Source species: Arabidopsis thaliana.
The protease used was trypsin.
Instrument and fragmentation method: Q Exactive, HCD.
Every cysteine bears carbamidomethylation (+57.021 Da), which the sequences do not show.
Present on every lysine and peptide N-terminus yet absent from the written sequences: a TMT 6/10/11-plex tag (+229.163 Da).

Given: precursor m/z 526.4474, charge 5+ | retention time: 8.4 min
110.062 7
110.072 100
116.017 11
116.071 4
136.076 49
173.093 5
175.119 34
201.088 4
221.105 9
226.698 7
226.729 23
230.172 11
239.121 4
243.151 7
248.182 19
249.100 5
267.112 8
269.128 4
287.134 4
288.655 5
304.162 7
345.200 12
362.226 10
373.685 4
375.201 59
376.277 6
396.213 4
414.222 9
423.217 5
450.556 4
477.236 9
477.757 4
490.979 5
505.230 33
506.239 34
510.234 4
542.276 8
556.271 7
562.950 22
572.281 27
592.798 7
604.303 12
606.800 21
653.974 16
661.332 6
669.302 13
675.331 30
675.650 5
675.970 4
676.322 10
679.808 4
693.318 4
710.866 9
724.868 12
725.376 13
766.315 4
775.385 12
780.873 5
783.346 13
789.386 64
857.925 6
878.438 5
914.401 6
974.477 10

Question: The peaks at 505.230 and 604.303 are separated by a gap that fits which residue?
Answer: The interval measures 99.073 and matches valine (V), residue mass 99.068.

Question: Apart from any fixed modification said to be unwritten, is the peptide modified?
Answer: None to report.

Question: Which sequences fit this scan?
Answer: DCVPPREEHVEHMNYMAER
Conf.: near certain

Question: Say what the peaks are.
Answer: 110.072 (imm. H), 136.076 (imm. Y), 173.093 (internal AE-CO), 175.119 (y1), 201.088 (internal AE), 230.172 (tag ion), 249.100 (internal EH-H2O), 267.112 (internal EH), 287.134 (y2-NH3), 304.162 (y2), 345.200 (b1), 375.201 (y3), 450.556 (b9(3+)), 477.236 (a2), 477.757 (b6(2+)), 505.230 (b2), 506.239 (y4), 542.276 (b7(2+)), 572.281 (b12(3+)), 604.303 (b3), 606.800 (b8(2+)), 653.974 (b14(3+)), 669.302 (y5), 675.331 (b9(2+)), 675.650 (y16(3+)), 724.868 (b10(2+)), 725.376 (b10(2+) iso1), 766.315 (y6-NH3), 780.873 (b11-NH3(2+)), 783.346 (y6), 789.386 (b11(2+)), 857.925 (b12(2+)), 914.401 (y7)